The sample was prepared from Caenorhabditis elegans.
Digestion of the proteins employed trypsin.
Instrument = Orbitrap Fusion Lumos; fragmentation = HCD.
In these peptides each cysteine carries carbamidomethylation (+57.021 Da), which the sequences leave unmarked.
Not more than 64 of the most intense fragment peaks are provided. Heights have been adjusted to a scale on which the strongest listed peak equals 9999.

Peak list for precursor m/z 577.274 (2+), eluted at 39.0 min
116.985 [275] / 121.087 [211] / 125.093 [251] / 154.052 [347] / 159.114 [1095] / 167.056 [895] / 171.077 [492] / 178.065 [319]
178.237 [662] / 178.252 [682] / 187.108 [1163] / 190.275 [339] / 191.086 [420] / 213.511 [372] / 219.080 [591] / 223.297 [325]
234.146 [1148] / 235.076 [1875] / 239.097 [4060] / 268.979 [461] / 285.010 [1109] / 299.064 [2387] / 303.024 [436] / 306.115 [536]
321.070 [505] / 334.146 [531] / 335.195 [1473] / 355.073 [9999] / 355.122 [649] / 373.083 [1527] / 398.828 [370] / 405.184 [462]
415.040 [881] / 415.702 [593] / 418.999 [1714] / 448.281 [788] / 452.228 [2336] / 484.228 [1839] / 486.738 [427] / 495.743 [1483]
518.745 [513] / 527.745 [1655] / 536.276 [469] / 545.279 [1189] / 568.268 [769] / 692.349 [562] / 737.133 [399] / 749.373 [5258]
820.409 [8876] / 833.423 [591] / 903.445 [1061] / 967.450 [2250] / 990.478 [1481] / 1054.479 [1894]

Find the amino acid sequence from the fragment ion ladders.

The precursor m/z of 577.274 at charge 2+ translates to a neutral mass of 1152.533 Da.

The y ions, taken from the C-terminus, build up from water plus a proton (19.018):
y2 234.146: +215.128 = a mass that would fit K + S
y3 335.195: +101.049 = T
y4 448.281: +113.086 = L/I
y6 692.349: +244.068 = a mass that would fit D + E
y7 749.373: +57.024 = G
y8 820.409: +71.036 = A
y9 967.450: +147.041 = M(+15.99)
y10 1054.479: +87.029 = S
From the final y ion to the full peptide (MH+): 99.06 = V

For the b series, read from the N-terminus and start from a proton (1.007):
b2 187.108: +186.101 = a mass that would fit S + V
b3 334.146: +147.038 = M(+15.99)
b4 405.184: +71.038 = A

Partial sequence: VSM[Oxidation]AG[244.068]LT[215.128]. Read L as L or I.

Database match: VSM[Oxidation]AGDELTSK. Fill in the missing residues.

- DE: calculated 244.070, observed 244.068
- SK: calculated 215.127, observed 215.128
Whole peptide: calculated 1152.533 Da, measured 1152.533.

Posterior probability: 99%
Fragment assignments:
159.114,a2
187.108,b2
191.086,int(M[Oxidation]A-CO)
219.080,int(M[Oxidation]A)
234.146,y2
235.076,int(SM[Oxidation])
306.115,int(SM[Oxidation]A)
334.146,b3
335.195,y3
405.184,b4
448.281,y4
452.228,y9-CH4SO²⁺
484.228,y9²⁺
495.743,y10-CH4SO²⁺
527.745,y10²⁺
545.279,parent-CH4SO²⁺
568.268,parent-H2O²⁺
692.349,y6
749.373,y7
820.409,y8
903.445,y9-CH4SO
967.450,y9
990.478,y10-CH4SO
1054.479,y10